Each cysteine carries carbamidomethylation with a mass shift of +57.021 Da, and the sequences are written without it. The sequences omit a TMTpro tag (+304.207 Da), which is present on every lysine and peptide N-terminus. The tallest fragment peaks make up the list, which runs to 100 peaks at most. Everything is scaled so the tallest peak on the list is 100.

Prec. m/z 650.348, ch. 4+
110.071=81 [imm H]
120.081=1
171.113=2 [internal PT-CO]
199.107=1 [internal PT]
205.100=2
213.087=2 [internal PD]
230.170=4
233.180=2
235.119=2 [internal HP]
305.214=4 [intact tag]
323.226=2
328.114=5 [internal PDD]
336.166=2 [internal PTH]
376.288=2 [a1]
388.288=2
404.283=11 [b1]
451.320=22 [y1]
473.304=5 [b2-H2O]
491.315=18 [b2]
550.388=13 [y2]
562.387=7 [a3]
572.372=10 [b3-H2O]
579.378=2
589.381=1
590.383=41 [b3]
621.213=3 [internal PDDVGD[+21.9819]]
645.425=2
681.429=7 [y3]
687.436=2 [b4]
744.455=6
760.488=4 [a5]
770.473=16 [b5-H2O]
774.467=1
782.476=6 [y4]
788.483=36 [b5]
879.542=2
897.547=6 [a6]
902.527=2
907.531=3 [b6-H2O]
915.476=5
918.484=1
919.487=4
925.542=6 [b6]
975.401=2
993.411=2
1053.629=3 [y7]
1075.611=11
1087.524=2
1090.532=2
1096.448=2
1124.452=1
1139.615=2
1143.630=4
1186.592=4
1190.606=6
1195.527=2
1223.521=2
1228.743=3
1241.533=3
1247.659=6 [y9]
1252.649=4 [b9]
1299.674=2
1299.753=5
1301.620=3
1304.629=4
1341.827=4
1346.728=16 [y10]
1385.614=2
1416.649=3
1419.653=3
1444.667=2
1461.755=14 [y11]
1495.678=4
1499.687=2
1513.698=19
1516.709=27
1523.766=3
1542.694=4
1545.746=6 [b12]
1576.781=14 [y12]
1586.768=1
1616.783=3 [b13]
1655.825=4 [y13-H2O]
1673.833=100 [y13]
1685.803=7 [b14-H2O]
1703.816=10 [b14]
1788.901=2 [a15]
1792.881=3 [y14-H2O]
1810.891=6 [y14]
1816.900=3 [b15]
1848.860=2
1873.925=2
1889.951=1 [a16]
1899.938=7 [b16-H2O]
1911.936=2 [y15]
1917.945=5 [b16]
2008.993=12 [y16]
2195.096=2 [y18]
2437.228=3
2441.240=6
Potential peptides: {"VSVPTHPDDVGDASLTMVK + a sodium ion in place of a proton (+21.982 Da) (site open)": "probable, 90%"}
Protein: Versican core protein (Fragments) (Vcan, Q9ERB4)
Location: 101-119
Protein's organism: Rattus norvegicus

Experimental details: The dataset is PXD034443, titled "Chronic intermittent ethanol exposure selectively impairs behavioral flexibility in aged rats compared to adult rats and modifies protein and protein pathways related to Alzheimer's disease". Sample origin: Rattus norvegicus. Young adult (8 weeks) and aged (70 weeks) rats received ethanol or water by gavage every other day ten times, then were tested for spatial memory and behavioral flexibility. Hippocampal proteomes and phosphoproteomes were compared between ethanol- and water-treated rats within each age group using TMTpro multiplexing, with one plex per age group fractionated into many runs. Conditions of this sample: material: hippocampus; time: aged (70 weeks old at start); tmt mix: ethanol gavage and water gavage rats; fraction: 24. Proteins were digested with trypsin. Instrument of acquisition: Q Exactive HF.